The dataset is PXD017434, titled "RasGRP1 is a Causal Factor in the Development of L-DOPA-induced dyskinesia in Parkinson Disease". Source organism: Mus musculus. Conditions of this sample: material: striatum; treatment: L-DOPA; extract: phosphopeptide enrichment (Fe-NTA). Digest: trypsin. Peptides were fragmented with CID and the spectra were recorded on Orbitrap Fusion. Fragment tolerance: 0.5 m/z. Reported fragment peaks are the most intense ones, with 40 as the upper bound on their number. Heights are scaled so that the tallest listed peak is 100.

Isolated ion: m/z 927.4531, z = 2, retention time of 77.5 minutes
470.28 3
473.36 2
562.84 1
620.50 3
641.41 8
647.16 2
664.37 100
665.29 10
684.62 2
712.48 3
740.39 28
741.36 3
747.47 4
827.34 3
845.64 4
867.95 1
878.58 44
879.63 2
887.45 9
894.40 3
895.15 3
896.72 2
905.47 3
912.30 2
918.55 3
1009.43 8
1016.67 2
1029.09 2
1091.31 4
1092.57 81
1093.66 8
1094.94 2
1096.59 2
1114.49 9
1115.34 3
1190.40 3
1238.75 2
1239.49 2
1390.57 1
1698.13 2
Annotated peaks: 470.28 y4; 473.36 b3; 641.41 b5; 664.37 y6; 665.29 y6 iso1; 712.48 a6; 740.39 b6; 741.36 b6 iso1; 747.47 y7-98; 827.34 y7-18; 878.58 prec-98^2; 894.40 b8; 918.55 prec-18^2; 1009.43 b9; 1016.67 y10-98; 1092.57 b10-98; 1093.66 b10-98 iso1; 1114.49 y10; 1115.34 y10 iso1; 1190.40 b10
Likeliest peptide: (tmt)-GEGPAVPGDT(ph)PPPTPR
How sure: fairly high
Alternative assignments: n/a
Modified residues: a TMT 6/10/11-plex tag on the N-terminus and phosphorylation on T10
Formula: C75[13C]4H126N20[15N]O28P
Cleavages seen: 7 of 15
Species: Mus musculus
Neutral mass: 1852.892 Da
Residues the ladder does not order: G1-G3, P4-A5, P7-G8, P13-R16